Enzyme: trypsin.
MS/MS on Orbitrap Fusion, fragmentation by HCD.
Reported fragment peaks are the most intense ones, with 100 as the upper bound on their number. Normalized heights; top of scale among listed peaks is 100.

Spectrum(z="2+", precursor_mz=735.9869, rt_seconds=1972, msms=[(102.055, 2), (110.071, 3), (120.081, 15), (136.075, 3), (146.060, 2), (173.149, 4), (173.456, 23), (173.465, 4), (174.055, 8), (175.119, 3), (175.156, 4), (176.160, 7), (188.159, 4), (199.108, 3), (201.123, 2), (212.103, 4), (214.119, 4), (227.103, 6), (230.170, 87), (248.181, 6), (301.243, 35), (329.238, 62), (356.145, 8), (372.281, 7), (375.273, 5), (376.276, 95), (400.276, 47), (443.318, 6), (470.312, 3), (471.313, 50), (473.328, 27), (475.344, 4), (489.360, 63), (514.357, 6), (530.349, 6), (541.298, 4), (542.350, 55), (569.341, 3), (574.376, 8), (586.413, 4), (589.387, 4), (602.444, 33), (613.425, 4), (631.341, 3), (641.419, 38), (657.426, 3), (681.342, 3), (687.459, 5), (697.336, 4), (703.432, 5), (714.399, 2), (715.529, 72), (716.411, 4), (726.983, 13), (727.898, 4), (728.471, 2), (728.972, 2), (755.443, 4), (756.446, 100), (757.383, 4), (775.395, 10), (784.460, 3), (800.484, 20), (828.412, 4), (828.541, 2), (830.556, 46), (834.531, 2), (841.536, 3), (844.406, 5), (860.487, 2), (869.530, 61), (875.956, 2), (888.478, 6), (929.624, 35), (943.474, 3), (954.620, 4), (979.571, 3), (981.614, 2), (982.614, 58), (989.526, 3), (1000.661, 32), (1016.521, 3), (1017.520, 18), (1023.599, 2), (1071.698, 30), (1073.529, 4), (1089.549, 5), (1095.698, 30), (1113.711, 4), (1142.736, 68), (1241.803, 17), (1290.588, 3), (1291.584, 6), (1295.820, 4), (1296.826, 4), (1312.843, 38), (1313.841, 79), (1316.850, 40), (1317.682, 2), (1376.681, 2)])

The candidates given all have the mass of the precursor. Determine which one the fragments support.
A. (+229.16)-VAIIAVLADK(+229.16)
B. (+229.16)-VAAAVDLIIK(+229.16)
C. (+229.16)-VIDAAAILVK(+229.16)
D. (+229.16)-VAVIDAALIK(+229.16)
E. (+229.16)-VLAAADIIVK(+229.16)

Best fit: B
b and y ion matches: 6 for A, 18 for B, 5 for C, 10 for D and 5 for E.

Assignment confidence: very strong
Peaks accounted for: int AAA 214.119 | cleaved tag 230.170 | a1 301.243 | b1 329.238 | a2 372.281 | y1 376.276 | b2 400.276 | a3 443.318 | b3 471.313 | y2 489.360 | a4 514.357 | b4 542.350 | y3 602.444 | a5 613.425 | b5 641.419 | y4 715.529 | precursor-H2O 2+ 726.983 | b6 756.446 | y5 830.556 | a7 841.536 | b7 869.530 | y6 929.624 | a8 954.620 | b8 982.614 | y7 1000.661 | y8 1071.698 | b9 1095.698 | y9 1142.736